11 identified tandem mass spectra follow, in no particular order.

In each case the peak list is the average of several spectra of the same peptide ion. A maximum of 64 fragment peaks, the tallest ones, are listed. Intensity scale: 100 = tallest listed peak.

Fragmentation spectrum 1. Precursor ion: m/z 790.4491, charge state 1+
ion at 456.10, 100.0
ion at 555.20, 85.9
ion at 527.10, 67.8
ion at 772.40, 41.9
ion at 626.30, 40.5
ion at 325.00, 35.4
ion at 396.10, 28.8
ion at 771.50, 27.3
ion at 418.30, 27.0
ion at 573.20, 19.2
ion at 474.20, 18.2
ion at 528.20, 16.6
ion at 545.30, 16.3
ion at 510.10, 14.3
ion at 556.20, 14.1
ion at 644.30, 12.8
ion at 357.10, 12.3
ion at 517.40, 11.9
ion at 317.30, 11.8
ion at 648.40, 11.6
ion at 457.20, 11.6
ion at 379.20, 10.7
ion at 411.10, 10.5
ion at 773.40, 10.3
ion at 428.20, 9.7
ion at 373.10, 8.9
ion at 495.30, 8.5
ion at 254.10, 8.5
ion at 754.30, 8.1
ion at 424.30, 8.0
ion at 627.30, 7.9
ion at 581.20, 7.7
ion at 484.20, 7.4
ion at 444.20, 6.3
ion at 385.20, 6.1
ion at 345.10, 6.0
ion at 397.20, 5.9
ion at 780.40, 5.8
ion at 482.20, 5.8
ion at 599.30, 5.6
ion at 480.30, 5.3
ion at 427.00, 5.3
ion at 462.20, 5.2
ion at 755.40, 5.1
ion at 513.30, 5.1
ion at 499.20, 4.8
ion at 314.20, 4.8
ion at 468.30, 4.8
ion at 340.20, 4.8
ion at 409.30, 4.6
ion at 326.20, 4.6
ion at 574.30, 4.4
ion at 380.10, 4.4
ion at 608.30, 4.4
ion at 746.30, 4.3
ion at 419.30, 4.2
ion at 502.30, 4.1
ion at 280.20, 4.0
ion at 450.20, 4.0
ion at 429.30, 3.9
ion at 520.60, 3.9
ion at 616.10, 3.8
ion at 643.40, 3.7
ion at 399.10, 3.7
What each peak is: 317.30 y3 | 373.10 b4 | 418.30 y4 | 419.30 y4 isotope | 456.10 b5-H2O | 457.20 b5-H2O isotope | 474.20 b5 | 517.40 y5 | 545.30 a6 | 555.20 b6-H2O | 556.20 b6-H2O isotope | 573.20 b6 | 574.30 b6 isotope | 626.30 b7-H2O | 627.30 b7-H2O isotope | 644.30 b7 | 648.40 y6 | 772.40 precursor-H2O
Candidates:
1. AAMVTVAK - firm
Modifications: none

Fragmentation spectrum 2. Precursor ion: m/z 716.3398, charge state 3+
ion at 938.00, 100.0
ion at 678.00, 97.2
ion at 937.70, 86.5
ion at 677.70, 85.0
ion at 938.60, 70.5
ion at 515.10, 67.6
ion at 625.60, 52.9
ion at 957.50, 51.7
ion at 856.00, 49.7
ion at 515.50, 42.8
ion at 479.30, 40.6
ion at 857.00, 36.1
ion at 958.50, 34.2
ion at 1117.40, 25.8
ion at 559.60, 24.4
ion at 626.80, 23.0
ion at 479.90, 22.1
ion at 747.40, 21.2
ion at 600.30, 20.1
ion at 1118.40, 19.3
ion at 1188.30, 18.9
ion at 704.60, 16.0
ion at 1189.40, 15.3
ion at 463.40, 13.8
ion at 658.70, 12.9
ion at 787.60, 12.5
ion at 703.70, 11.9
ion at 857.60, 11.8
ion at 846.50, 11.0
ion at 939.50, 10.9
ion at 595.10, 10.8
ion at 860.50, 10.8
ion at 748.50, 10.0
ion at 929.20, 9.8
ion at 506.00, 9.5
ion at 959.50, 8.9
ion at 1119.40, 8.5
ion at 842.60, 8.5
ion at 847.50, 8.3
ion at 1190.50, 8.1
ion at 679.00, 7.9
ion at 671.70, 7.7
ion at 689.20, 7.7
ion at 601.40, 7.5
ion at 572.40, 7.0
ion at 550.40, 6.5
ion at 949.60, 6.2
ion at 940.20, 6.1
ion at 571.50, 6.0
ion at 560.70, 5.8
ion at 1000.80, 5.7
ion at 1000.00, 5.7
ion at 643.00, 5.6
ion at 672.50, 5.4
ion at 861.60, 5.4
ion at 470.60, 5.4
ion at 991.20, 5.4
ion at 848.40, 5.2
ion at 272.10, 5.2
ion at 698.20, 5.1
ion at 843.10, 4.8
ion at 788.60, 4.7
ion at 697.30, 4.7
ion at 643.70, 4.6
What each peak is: 272.10 b3 | 463.40 y4 | 479.30 y8²⁺ | 506.00 y9-H2O²⁺ | 515.10 y9²⁺ | 600.30 y5 | 601.40 y5 isotope | 678.00 y18³⁺ | 747.40 y6 | 748.50 y6 isotope | 843.10 b15²⁺ | 860.50 y7 | 861.60 y7 isotope | 957.50 y8 | 958.50 y8 isotope
Candidates:
1. DGVYHCLICDAPLFHSQTK - firm
Modifications: none

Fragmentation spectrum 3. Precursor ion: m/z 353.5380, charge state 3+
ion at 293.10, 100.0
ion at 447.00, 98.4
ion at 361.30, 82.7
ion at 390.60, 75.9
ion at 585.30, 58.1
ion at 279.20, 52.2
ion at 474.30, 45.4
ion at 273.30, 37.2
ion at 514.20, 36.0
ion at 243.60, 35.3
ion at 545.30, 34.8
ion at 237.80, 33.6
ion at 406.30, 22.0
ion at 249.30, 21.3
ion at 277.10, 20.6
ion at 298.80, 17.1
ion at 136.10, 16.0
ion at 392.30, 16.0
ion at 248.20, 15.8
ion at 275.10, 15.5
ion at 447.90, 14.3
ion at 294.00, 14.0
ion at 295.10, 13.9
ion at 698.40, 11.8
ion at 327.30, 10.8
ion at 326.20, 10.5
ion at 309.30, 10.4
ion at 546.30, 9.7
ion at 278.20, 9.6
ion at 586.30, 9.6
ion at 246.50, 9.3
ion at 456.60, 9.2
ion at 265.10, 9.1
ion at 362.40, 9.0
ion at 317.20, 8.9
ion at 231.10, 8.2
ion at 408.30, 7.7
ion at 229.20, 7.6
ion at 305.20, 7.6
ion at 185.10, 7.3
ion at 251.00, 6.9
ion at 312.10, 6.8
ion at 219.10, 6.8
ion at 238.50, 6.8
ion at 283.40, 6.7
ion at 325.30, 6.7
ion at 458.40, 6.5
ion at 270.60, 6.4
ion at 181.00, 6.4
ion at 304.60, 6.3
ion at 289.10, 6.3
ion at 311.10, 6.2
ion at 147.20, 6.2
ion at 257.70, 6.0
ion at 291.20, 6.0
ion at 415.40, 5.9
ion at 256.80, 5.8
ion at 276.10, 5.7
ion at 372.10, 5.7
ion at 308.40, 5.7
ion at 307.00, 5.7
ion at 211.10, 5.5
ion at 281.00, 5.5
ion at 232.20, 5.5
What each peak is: 136.10 Imm-Y | 147.20 y1 | 237.80 y4²⁺ | 248.20 y2 | 257.70 b5²⁺ | 273.30 y5²⁺ | 293.10 b6²⁺ | 361.30 y3 | 362.40 y3 isotope | 406.30 b8²⁺ | 474.30 y4 | 514.20 b5 | 545.30 y5 | 546.30 y5 isotope | 585.30 b6 | 586.30 b6 isotope | 698.40 b7
Candidates:
1. GHYGVALLTK - firm
Modifications: none

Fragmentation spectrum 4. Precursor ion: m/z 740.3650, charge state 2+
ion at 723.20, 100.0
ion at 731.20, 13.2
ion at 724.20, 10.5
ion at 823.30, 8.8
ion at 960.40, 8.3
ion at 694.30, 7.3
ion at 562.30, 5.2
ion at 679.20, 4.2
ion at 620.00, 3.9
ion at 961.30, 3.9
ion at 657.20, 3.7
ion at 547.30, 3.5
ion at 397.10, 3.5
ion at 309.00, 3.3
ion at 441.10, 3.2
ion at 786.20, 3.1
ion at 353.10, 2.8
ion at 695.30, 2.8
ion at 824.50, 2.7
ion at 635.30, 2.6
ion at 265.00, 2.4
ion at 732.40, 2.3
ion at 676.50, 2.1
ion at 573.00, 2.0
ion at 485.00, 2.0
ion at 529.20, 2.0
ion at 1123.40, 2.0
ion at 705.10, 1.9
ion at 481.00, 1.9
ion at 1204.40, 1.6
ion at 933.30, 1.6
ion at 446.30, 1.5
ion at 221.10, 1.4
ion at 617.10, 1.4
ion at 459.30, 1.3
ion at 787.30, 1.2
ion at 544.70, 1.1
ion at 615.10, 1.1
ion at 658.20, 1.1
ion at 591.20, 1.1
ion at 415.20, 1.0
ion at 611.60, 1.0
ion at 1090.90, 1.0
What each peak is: 529.20 y5-H2O | 547.30 y5 | 562.30 y9²⁺ | 620.00 y10²⁺ | 657.20 b6 | 658.20 b6 isotope | 676.50 y11²⁺ | 694.30 y6 | 695.30 y6 isotope | 731.20 precursor-H2O²⁺ | 786.20 b7 | 787.30 b7 isotope | 823.30 y7 | 933.30 b8 | 960.40 y8 | 961.30 y8 isotope
Candidates:
1. AGLDYHEFTAVTR - firm
Modifications: none

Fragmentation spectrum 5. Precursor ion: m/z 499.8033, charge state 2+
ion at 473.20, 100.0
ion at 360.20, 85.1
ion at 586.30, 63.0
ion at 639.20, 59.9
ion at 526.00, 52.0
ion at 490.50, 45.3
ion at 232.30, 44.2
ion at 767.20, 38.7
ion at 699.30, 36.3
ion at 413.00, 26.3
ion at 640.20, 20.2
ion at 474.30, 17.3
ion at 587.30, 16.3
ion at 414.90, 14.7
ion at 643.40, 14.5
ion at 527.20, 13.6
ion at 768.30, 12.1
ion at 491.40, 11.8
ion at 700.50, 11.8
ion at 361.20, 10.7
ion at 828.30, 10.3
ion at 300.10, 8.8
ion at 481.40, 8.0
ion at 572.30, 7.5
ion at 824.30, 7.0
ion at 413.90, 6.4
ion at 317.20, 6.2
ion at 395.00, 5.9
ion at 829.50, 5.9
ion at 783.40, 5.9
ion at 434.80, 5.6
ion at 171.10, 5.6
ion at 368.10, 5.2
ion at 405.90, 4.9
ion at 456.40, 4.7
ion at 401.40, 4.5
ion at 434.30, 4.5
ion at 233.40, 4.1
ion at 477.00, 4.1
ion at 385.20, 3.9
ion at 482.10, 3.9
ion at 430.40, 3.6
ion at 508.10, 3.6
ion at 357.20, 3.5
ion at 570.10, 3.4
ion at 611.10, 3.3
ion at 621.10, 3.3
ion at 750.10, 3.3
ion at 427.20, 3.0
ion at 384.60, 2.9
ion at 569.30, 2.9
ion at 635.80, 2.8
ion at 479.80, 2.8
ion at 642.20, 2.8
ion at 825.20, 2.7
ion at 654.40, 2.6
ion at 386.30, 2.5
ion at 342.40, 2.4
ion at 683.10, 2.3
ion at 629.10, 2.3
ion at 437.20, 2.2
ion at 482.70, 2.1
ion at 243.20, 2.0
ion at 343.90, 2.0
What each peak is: 171.10 b2 | 300.10 b3 | 360.20 y3 | 361.20 y3 isotope | 395.00 b4-H2O | 413.00 b4 | 413.90 b4 isotope | 414.90 y7²⁺ | 473.20 y4 | 474.30 y4 isotope | 490.50 precursor-H2O²⁺ | 508.10 b5-H2O | 526.00 b5 | 586.30 y5 | 587.30 y5 isotope | 639.20 b6 | 640.20 b6 isotope | 699.30 y6 | 767.20 b7 | 768.30 b7 isotope | 824.30 b8 | 825.20 b8 isotope | 828.30 y7
Candidates:
1. GLEIILQGR - firm
Modifications: none

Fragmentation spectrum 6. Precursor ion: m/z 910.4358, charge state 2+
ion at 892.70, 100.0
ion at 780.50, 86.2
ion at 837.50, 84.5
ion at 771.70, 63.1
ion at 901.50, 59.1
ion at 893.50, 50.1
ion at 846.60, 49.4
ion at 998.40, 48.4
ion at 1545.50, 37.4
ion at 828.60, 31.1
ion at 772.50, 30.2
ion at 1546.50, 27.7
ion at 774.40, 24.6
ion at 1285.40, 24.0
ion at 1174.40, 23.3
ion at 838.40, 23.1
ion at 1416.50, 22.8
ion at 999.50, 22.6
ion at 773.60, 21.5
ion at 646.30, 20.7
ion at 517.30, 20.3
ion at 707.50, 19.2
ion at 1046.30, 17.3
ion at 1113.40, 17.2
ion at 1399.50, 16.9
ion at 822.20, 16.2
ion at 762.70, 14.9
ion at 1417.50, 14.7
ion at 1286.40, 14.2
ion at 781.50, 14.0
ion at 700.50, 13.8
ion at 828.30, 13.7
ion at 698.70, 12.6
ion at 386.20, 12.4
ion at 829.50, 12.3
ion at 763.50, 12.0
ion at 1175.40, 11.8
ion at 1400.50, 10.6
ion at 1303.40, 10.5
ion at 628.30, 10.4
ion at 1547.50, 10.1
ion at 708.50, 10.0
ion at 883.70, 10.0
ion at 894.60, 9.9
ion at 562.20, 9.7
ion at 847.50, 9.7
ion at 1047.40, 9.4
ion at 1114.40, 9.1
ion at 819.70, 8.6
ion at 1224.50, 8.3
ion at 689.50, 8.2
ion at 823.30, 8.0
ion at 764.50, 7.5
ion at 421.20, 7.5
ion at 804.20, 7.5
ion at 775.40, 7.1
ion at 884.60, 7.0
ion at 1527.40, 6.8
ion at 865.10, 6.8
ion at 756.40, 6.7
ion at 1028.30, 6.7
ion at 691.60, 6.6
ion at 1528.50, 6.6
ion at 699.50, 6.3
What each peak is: 421.20 b3 | 517.30 y4 | 628.30 y5-H2O | 646.30 y5 | 700.50 y12²⁺ | 756.40 y6-H2O | 774.40 y6 | 775.40 y6 isotope | 780.50 y13²⁺ | 804.20 b7-H2O | 822.20 b7 | 823.30 b7 isotope | 901.50 precursor-H2O²⁺ | 998.40 y8 | 999.50 y8 isotope | 1028.30 b9-H2O | 1046.30 b9 | 1047.40 b9 isotope | 1113.40 y9 | 1114.40 y9 isotope | 1174.40 b10 | 1175.40 b10 isotope | 1224.50 y10-NH3 | 1285.40 b11-H2O | 1303.40 b11 | 1399.50 y12 or b12-NH3 | 1416.50 b12 | 1417.50 b12 isotope | 1527.40 b13-H2O | 1545.50 b13 | 1546.50 b13 isotope
Candidates:
1. FIC[+57.0215]GTQDSHKELEQK - firm
Modifications: carbamidomethylation on C3

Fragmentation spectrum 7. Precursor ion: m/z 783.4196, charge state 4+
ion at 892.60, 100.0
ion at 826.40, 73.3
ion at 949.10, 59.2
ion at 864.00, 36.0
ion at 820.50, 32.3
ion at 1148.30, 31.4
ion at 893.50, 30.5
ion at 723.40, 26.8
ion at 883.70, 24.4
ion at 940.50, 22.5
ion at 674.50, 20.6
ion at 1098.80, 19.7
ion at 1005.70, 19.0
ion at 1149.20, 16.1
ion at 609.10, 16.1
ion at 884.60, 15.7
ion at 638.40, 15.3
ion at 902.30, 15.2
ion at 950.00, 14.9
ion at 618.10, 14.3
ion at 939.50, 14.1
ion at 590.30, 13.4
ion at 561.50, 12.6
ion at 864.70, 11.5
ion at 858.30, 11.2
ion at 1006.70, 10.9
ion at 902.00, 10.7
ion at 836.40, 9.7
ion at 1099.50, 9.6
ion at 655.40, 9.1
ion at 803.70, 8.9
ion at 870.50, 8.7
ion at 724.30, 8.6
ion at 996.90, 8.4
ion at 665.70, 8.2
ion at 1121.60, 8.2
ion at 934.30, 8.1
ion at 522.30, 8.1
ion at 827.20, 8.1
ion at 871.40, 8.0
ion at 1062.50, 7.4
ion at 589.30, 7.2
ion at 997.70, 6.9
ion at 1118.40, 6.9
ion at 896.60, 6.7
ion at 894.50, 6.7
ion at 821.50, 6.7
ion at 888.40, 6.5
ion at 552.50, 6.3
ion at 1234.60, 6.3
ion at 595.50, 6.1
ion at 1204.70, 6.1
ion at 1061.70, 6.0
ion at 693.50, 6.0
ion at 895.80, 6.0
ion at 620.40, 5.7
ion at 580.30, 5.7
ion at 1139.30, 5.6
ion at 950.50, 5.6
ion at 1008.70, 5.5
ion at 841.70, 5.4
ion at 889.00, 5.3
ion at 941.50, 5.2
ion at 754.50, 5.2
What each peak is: 522.30 y4 | 618.10 y11²⁺ or b12²⁺ | 638.40 b7-NH3 | 655.40 b7 | 723.40 y6 | 724.30 y6 isotope | 826.40 y22³⁺ | 836.40 y7 | 864.00 y23³⁺ | 892.60 y16²⁺ | 902.00 y24³⁺ | 949.10 y17²⁺ or b18²⁺ | 1005.70 y18²⁺ | 1008.70 b10 | 1098.80 b21²⁺ | 1121.60 b11 | 1148.30 b22²⁺ | 1204.70 b23²⁺
Candidates:
1. GGTVLNIPQQLILPDTVHEGIVINSAEM[+15.9949]R - firm
Modifications: oxidation on M28

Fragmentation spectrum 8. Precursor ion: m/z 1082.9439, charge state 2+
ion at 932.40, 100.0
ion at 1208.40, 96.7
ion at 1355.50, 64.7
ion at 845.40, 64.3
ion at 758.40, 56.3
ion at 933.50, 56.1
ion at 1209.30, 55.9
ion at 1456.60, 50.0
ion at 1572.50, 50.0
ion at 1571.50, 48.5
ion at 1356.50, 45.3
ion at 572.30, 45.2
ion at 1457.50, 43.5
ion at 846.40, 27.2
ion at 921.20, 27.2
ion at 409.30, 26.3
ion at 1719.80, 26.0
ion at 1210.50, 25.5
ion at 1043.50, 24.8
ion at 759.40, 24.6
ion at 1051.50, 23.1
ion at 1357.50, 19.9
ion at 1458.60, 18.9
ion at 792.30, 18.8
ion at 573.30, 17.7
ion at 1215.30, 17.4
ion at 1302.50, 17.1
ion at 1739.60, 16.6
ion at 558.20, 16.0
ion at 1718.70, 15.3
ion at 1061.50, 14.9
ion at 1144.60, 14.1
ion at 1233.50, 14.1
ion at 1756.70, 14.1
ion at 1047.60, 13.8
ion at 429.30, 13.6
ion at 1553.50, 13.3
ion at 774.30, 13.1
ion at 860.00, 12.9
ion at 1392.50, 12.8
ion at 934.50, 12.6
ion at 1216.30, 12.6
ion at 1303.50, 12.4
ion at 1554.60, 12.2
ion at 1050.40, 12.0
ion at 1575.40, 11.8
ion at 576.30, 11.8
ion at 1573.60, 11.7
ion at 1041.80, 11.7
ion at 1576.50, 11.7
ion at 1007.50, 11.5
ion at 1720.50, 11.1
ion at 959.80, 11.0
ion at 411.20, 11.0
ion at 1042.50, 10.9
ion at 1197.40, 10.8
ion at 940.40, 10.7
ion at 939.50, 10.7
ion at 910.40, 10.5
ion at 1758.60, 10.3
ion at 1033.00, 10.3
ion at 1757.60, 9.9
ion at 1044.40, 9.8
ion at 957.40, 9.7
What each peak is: 409.30 y3 | 429.30 b4-H2O | 572.30 y4 | 573.30 y4 isotope | 576.30 b5-H2O | 758.40 y5 | 759.40 y5 isotope | 792.30 b7-H2O | 845.40 y6 | 846.40 y6 isotope | 860.00 y13²⁺ | 910.40 y14²⁺ | 932.40 y7 | 933.50 y7 isotope | 939.50 b8-H2O | 957.40 b8 | 1043.50 y8-H2O | 1044.40 y8-H2O isotope | 1061.50 y8 | 1208.40 y9 | 1209.30 y9 isotope | 1215.30 b10-H2O | 1216.30 b10-H2O isotope | 1233.50 b10 | 1302.50 b11-H2O | 1303.50 b11-H2O isotope | 1355.50 y10 | 1356.50 y10 isotope | 1456.60 y11 | 1457.50 y11 isotope | 1571.50 y12 | 1572.50 y12 isotope | 1718.70 y13 | 1756.70 b14 | 1757.60 b14 isotope
Candidates:
1. ETDTFDTFM[+15.9949]ESSWYYAR - firm
Modifications: oxidation on M9

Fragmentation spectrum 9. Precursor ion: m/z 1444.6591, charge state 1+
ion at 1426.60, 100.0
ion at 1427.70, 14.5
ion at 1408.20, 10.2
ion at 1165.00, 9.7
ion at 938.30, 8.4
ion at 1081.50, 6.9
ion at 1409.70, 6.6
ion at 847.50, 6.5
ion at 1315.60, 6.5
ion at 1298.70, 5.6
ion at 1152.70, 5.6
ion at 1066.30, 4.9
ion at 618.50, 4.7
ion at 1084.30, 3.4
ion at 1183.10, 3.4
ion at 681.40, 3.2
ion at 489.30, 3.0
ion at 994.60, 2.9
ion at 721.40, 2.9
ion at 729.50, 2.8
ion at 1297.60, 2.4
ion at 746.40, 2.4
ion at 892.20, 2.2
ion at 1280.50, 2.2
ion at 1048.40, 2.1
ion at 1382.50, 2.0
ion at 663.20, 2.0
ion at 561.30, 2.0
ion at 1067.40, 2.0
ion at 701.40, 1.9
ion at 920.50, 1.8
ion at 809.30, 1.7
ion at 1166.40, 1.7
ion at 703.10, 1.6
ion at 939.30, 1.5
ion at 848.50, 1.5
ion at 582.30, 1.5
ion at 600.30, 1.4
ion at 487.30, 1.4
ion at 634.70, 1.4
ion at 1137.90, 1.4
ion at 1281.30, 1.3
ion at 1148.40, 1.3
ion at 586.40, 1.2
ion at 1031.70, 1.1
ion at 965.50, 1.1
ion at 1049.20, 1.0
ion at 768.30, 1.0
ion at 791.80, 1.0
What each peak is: 681.40 b6-H2O | 746.40 y6 | 847.50 y7 | 848.50 y7 isotope | 938.30 b8-H2O | 939.30 b8-H2O isotope | 994.60 y8 | 1081.50 y9 | 1280.50 b11-H2O | 1281.30 b11-H2O isotope | 1315.60 y11 | 1426.60 precursor-H2O
Candidates:
1. EYASFTQEQVDK - firm
Modifications: none

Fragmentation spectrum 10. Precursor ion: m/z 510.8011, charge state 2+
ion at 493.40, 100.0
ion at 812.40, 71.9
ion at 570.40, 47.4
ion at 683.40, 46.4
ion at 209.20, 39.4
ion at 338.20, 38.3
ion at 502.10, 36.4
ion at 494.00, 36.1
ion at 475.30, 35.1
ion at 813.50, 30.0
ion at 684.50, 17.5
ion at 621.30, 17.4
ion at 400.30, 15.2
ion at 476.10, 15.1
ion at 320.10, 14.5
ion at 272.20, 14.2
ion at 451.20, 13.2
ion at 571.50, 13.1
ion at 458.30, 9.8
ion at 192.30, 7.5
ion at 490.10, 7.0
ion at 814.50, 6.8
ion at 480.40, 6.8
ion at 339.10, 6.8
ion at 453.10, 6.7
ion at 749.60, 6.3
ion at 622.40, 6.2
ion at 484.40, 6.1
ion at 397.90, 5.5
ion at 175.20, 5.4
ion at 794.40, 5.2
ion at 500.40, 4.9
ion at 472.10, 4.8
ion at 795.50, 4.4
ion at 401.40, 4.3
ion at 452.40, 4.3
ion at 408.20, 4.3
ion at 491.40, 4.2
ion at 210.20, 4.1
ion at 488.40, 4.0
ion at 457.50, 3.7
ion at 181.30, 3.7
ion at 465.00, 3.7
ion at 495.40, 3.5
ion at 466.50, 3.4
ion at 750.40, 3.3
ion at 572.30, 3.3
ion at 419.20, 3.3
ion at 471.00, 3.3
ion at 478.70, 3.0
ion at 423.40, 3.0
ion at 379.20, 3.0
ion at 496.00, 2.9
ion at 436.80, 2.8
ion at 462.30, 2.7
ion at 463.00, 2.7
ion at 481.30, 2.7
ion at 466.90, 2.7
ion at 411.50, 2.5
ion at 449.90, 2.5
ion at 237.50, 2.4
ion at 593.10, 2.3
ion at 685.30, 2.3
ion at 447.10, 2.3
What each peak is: 175.20 y1 | 209.20 b2 | 272.20 y2 | 320.10 b3-H2O | 338.20 b3 | 400.30 y3 | 401.40 y3 isotope | 451.20 b4 | 452.40 b4 isotope | 475.30 y8²⁺ | 502.10 precursor-H2O²⁺ | 570.40 y5 | 571.50 y5 isotope | 621.30 b6 | 622.40 b6 isotope | 683.40 y6 | 684.50 y6 isotope | 749.60 b7 | 750.40 b7 isotope | 812.40 y7 | 813.50 y7 isotope
Candidates:
1. AHELGLKPR - firm
Modifications: none

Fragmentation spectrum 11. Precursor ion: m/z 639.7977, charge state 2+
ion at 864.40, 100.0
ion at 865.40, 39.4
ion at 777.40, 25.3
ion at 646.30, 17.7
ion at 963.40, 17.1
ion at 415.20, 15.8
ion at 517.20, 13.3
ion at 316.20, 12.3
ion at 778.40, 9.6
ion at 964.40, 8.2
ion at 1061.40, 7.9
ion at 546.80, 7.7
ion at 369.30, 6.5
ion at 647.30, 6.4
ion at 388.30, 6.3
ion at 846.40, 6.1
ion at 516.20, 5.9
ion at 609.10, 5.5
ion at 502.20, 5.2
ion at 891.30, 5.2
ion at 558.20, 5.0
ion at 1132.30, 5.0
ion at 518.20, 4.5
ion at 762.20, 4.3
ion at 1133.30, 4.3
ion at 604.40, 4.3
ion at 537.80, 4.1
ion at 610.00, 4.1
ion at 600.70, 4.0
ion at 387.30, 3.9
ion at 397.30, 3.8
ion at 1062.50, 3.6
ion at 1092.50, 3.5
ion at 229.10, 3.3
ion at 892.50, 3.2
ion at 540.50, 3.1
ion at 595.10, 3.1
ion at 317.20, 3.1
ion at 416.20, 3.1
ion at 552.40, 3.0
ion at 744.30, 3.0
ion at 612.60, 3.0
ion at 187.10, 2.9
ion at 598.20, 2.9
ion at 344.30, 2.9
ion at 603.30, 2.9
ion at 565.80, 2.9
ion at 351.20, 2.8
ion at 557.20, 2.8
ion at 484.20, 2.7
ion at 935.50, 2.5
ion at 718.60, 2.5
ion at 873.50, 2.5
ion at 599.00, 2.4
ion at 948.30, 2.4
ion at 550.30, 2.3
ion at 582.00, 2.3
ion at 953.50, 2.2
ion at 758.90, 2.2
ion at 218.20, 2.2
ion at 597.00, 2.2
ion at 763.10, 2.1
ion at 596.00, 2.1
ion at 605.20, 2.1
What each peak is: 187.10 b2 | 218.20 y2 | 316.20 b3 | 387.30 a4 | 388.30 y4 | 415.20 b4 | 416.20 b4 isotope | 484.20 b5-H2O | 502.20 b5 | 517.20 y5 | 518.20 y5 isotope | 646.30 y6 | 647.30 y6 isotope | 744.30 b7-H2O | 762.20 b7 | 763.10 b7 isotope | 777.40 y7 | 778.40 y7 isotope | 846.40 y8-H2O | 864.40 y8 | 865.40 y8 isotope | 891.30 b8 | 948.30 b9 | 963.40 y9 | 964.40 y9 isotope | 1061.40 b10 | 1062.50 b10 isotope | 1092.50 y10 | 1132.30 b11 | 1133.30 b11 isotope
Candidates:
1. ADEVSMEEGLAK - firm
Modifications: none

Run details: The sample was sourced from Escherichia coli. Fragmented by CID. MS2 resolution: low (0.5 m/z tolerance).